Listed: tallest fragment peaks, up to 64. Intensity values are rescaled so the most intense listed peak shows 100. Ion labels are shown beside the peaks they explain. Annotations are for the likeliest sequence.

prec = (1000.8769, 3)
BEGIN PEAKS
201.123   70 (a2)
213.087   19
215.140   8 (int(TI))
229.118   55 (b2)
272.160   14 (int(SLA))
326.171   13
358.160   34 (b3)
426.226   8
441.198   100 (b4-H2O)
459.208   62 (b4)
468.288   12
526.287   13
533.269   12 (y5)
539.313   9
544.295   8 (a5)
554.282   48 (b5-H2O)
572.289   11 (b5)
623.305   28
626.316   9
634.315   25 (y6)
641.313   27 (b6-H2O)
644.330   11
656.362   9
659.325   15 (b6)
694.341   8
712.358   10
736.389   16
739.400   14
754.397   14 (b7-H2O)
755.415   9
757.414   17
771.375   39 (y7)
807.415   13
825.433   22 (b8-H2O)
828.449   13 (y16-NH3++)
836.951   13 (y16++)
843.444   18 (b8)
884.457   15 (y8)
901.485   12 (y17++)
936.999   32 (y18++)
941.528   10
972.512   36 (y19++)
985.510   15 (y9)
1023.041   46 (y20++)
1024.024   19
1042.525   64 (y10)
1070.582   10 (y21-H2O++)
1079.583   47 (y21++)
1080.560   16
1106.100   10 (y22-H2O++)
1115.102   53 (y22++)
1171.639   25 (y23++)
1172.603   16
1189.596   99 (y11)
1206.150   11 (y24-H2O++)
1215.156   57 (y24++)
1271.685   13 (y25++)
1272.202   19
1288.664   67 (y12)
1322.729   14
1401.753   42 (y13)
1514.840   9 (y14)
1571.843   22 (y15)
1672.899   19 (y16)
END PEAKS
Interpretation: DLETISLALTAAETGLLVFGTLHTNNASK
Estimated confidence: high
Mods: none
Formula: C132H218N34O45
Calculated mass: 2999.5815 Da
Explained intensity: 81%
Cleavages seen: 23 of 28
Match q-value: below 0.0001
From protein: Twitching motility protein (Amuc_0166, B2ULW6)
Protein positions: 208-236
Organism: Akkermansia muciniphila

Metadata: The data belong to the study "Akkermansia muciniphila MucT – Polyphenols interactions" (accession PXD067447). The sample was taken from Akkermansia muciniphila ATCC BAA-835. Experimental condition: strain: MucT (ATCC BAA-835); material: cells; medium: basal medium; treatment: vehicle control; time: 12 h. The enzyme used for digestion was trypsin. Fragmentation was carried out by HCD, with Orbitrap Exploris 480 as the instrument.